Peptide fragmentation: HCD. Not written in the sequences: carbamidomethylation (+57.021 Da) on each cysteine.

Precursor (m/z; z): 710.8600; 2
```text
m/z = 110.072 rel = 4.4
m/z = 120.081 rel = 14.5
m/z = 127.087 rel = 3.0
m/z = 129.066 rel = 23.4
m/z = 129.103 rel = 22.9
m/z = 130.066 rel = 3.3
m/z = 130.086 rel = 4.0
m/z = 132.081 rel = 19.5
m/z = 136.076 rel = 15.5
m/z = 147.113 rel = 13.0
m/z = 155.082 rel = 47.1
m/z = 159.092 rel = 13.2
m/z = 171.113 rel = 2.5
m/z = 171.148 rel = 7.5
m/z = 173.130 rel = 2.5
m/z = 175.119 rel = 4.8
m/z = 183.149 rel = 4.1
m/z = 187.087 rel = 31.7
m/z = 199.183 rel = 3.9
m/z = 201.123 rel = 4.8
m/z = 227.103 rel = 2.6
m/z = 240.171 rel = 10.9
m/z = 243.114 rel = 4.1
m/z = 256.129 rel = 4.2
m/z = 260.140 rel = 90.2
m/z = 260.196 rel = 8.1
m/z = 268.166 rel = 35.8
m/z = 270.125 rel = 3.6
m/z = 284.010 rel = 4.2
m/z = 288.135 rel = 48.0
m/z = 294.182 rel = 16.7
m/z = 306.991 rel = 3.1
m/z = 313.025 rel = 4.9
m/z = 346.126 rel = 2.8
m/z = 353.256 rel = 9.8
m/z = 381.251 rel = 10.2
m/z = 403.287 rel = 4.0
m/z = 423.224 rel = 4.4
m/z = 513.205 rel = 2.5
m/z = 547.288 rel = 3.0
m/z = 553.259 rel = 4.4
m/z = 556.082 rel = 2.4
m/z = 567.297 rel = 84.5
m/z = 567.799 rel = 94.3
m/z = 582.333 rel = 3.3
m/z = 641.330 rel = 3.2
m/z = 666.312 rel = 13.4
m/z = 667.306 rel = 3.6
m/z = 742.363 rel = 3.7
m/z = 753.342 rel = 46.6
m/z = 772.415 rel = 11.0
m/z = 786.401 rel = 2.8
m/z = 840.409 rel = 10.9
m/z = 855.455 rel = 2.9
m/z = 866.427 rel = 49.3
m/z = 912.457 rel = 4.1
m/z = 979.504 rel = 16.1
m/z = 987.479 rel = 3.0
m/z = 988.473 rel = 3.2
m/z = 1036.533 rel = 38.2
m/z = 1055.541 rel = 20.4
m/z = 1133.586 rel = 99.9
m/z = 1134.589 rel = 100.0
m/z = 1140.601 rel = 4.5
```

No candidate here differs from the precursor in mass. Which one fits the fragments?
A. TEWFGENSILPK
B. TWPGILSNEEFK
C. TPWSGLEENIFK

The answer is B.

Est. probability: 0.99
Peaks accounted for: 120.081: F immonium; 127.087: int PG-CO; 129.103: y(1)-H2O; 130.086: y(1)-NH3; 147.113: y(1); 155.082: int PG; 159.092: W immonium; 171.113: int GI; 173.130: int LS-CO; 201.123: int LS; 260.140: a(2); 268.166: int PGI; 270.125: b(2)-H2O; 288.135: b(2); 294.182: y(2); 381.251: int PGIL; 423.224: y(3); 567.297: y(10) 2+; 567.799: y(10) 2+ M+1; 666.312: y(5); 753.342: y(6); 866.427: y(7); 979.504: y(8); 1036.533: y(9); 1133.586: y(10); 1134.589: y(10) M+1